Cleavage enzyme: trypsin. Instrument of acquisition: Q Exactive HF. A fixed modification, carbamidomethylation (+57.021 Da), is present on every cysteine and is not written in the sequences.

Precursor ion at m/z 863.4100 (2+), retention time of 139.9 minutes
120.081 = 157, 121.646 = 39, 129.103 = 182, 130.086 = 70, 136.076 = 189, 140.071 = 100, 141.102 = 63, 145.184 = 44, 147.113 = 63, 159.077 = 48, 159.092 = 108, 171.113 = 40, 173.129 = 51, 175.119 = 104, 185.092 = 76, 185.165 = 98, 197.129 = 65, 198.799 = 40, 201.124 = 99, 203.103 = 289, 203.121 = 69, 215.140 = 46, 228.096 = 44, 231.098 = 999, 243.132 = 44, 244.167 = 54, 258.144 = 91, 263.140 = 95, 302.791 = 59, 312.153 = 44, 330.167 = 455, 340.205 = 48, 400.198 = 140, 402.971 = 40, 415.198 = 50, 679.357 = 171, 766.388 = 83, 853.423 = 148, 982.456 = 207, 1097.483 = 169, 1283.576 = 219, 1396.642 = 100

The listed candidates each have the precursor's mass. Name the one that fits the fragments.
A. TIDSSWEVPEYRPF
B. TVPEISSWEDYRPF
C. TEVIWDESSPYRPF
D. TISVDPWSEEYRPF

The answer is TEVIWDESSPYRPF, option C. Tally of matched b and y ions: 4 for A, 2 for B, 10 for C and 2 for D.

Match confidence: 99%
Annotation: 120.081: immonium F, 136.076: immonium Y, 159.092: immonium W, 185.092: internal-SP, 203.103: a2, 231.098: b2, 263.140: y2, 312.153: b3-H2O, 330.167: b3, 415.198: internal-IWD, 679.357: y5, 766.388: y6, 853.423: y7, 982.456: y8, 1097.483: y9, 1283.576: y10, 1396.642: y11